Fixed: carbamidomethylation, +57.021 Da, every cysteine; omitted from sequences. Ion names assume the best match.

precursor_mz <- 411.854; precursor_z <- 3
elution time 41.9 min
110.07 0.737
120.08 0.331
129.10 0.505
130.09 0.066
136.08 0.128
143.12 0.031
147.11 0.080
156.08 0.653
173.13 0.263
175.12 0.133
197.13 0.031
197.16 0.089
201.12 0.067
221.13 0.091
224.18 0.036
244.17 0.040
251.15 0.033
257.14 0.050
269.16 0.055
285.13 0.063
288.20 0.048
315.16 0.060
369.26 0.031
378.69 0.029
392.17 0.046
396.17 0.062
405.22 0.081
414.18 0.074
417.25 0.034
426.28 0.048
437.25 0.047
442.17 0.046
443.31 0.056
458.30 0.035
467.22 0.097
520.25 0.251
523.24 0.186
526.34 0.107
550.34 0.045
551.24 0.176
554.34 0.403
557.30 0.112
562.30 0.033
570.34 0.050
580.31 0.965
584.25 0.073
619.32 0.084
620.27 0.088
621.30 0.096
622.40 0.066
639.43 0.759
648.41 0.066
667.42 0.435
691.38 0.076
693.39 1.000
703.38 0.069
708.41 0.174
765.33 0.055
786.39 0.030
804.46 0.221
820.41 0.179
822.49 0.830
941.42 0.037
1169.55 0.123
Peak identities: y1+ +R (175.12), y4+ +DM(ox)F (584.25), b2+ +HF (285.13), b3+ +E (414.18), b4+ +H (551.24), b6+ +VD (765.33), y3-CH4SO+ (405.22), y4-CH4SO+ (520.25), y5-CH4SO+ (619.32), b3-H2O+ (396.17), a2+ (257.14), a4+ (523.24), Imm-H (110.07), Imm-F (120.08)
Interpretation: HFEHVDM(ox)FR (fair, 75%)
Neutral mass: 1232.540 Da

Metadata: Protein cleavage by trypsin. Recorded on Orbitrap Exploris 480.